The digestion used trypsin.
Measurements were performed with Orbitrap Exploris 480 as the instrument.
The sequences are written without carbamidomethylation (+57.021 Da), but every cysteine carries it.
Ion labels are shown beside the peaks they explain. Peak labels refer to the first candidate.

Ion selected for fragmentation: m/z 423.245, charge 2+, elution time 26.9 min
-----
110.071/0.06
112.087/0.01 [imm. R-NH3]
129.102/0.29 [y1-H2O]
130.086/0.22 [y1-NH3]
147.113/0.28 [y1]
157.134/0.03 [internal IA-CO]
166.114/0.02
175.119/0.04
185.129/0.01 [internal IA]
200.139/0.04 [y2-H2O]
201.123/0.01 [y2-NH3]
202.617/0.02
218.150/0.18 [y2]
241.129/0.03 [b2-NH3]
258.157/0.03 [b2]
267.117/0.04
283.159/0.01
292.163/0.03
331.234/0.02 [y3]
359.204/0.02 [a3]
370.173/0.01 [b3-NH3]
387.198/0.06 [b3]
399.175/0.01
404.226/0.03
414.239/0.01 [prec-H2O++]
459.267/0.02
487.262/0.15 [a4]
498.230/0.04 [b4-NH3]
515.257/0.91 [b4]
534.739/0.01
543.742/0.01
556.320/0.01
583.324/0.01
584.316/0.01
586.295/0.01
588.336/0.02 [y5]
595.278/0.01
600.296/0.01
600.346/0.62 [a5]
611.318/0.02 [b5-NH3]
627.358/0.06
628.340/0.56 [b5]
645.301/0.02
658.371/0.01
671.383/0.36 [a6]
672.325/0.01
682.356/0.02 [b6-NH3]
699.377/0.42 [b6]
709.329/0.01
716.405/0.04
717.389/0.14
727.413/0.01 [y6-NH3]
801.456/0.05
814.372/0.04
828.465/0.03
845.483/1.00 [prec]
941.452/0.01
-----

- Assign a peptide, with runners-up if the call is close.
  TREQIAK
Est. probability: 0.95
Alternatives: none found

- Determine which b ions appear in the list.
  b2, b3, b4, b5 and b6.